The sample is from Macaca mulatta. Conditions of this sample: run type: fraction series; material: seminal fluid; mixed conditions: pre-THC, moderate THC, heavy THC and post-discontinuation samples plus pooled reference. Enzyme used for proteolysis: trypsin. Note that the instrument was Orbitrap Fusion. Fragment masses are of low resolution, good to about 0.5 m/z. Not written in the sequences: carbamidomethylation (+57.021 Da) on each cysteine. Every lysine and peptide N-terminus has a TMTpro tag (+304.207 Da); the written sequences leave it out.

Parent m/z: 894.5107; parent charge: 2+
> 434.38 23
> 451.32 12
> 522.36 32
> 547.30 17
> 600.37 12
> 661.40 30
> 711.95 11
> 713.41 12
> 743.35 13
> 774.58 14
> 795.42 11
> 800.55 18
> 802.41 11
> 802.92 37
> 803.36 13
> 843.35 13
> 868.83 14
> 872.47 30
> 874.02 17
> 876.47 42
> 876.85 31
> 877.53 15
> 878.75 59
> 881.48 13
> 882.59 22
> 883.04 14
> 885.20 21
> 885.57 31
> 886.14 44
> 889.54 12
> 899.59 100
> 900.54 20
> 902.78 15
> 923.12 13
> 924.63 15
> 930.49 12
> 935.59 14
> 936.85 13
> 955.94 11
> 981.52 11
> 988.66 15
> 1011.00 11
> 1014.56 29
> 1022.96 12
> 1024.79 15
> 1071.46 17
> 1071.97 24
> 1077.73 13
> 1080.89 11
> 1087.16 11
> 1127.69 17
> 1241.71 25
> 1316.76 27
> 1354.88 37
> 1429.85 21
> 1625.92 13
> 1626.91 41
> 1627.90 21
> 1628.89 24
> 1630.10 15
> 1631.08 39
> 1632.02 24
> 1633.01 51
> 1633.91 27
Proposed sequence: ELNLDVSLQLPSR
Posterior probability: 0.65
Competing matches: ELNLDVSIQLPSR [0.35]
The I/L forms fit the peaks equally well.
Assigned peaks (first sequence):
899.59 → y8
1354.88 → y12
885.57 → prec-H2O++
872.47 → b5-NH3
661.40 → b3
1014.56 → y9
1316.76 → b9
1241.71 → y11
434.38 → b1
1429.85 → b10
900.54 → y8 M+1
800.55 → y7
1127.69 → y10
547.30 → b2
988.66 → b6
774.58 → b4
600.37 → y5
889.54 → b5
713.41 → y6